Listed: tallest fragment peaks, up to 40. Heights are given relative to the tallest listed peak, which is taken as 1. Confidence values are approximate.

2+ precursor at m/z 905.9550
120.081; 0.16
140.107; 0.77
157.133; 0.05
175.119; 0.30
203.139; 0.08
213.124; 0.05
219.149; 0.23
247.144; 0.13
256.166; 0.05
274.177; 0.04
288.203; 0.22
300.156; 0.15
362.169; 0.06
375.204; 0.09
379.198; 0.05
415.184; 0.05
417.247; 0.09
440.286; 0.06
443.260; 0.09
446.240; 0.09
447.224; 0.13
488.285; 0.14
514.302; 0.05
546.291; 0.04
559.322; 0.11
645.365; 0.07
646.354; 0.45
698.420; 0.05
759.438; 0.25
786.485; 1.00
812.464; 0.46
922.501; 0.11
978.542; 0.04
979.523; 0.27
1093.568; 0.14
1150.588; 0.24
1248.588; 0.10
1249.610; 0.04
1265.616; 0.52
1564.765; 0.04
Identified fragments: 175.12 (y1), 288.20 (y2), 417.25 (y3), 488.29 (y4), 559.32 (y5), 646.35 (y6), 759.44 (y7), 922.50 (y8), 979.52 (y9), 1093.57 (y10), 1150.59 (y11), 1265.62 (y12), 1564.77 (y14), 247.14 (b2), 362.17 (b3), 546.29 (b4), 1248.59 (y12-NH3), 219.15 (a2), 300.16 (internal DK(+56.03)), 415.18 (internal DK(+56.03)D), 447.22 (internal FDK(+56.03)), 120.08 (immonium F)
Sequence: VFDK(+56.03)DGNGYISAAELR
Estimated probability: 0.90
PTMs: propionylation on K4; Formula: C80H123N21O27; Calculated monoisotopic mass: 1809.8897 Da; Precursor mass error: +3.2 ppm; Intensity explained: 56%; Bonds covered: 14 of 15; Source protein: Calmodulin-1 (CALM1, P0DP23); Protein's organism: Homo sapiens; Measured neutral mass: 1809.895 Da; Order not fixed by the main ion series: V1-F2

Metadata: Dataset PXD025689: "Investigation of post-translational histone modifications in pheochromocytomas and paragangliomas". The origin of the sample is Homo sapiens. Sample details: extract: histone enrichment, propionylation and phenyl isocyanate derivatisation. Cleaved with trypsin. Spectra from Q Exactive HF.